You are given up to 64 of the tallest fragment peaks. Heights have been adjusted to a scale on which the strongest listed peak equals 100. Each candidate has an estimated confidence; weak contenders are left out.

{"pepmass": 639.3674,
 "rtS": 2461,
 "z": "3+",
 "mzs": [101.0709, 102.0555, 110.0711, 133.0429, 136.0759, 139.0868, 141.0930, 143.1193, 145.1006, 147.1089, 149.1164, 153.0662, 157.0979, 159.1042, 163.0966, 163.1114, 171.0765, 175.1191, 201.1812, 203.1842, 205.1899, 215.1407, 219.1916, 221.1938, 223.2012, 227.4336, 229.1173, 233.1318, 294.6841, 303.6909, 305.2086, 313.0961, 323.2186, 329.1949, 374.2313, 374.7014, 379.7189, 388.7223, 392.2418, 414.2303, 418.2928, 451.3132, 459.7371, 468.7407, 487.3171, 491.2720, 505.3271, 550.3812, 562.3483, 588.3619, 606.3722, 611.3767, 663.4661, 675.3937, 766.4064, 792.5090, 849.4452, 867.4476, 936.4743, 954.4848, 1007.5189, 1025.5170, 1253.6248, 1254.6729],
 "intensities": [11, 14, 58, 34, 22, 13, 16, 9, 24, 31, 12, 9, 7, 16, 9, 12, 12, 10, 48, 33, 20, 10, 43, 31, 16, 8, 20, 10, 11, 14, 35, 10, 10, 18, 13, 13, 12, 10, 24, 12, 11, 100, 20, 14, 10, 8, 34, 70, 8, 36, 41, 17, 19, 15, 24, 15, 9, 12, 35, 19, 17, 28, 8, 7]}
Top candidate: (+304.21)-SLTC(+57.02)TSAVEIVK(+304.21) (prob. 0.99)
Chemical formula: C69[13C]14H146N20[15N]2O26S | Explained intensity: 43% | Protein match: Ribosomal protein S6 kinase (RPS6KA5, A0A452EZT2) | Residues: 656-667 | Stretches of unproven order: none
Annotated peaks:
- 451.3132: y1
- 550.3812: y2
- 606.3722: b3
- 588.3619: b3-H2O
- 936.4743: b6-H2O
- 305.2086: whole tag
- 133.0429: immonium C(cam)
- 505.3271: b2
- 1025.5170: b7
- 392.2418: b1
- 766.4064: b4
- 954.4848: b6
- 663.4661: y3
- 792.5090: y4
- 102.0555: immonium E
- 867.4476: b5
- 487.3171: b2-H2O
- 849.4452: b5-H2O
- 1253.6248: b9

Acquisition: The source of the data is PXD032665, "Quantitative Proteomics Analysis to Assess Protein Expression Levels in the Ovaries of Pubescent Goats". Derived from Capra hircus. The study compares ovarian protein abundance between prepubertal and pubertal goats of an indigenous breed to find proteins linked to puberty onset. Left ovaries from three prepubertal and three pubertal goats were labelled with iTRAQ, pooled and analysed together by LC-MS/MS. Protein cleavage by trypsin. Measured on Q Exactive HF.